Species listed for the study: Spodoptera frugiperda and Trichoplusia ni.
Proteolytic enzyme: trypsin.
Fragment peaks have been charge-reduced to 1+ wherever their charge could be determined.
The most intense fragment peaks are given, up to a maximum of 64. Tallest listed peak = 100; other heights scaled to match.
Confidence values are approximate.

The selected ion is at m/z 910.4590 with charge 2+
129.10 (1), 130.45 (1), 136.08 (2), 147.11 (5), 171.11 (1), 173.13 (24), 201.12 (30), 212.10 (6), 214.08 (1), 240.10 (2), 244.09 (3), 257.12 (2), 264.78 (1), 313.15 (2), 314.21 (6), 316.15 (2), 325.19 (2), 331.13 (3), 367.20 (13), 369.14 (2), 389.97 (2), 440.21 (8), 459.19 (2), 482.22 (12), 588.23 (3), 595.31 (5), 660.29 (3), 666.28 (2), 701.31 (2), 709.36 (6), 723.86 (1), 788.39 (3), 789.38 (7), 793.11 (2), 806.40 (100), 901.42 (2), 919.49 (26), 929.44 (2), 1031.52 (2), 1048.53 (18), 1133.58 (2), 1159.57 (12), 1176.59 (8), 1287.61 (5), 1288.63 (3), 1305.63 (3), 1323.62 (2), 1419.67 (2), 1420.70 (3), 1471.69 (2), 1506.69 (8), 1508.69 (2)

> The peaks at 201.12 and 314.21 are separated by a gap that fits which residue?
Delta = 113.09; match: leucine or isoleucine (L/I) (residue mass 113.08).

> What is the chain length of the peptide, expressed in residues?
Peptide length = 16 residues.

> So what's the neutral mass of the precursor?
It comes to 1818.903 Da, via (m/z − 1.00728) × 2.

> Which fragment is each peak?
m/z 147.11: y1
m/z 367.20: y3
m/z 482.22: y4
m/z 595.31: y5
m/z 709.36: y6
m/z 806.40: y7
m/z 919.49: y8
m/z 1048.53: y9
m/z 1176.59: y10
m/z 1419.67: y12
m/z 1506.69: y13
m/z 201.12: b2
m/z 314.21: b3
m/z 901.42: b8
m/z 129.10: y1-H2O
m/z 788.39: y7-H2O
m/z 789.38: y7-NH3
m/z 1031.52: y9-NH3
m/z 1159.57: y10-NH3
m/z 1287.61: y11-NH3
m/z 173.13: a2
m/z 212.10: int(PN)
m/z 244.09: int(DQ)
m/z 257.12: int(QQ)
m/z 316.15: int(LSD)
m/z 325.19: int(LPN)
m/z 331.13: int(SDQ)
m/z 440.21: int(PNLD)
m/z 459.19: int(SDQQ)
m/z 136.08: imm. Y

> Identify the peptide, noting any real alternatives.
SLLSDQQELPNLDGYK (prob. 99%)

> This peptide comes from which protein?
Alpha-(1,6)-fucosyltransferase (LOC113503692, A0A7E5WLJ2, Trichoplusia ni), residues 159 to 174.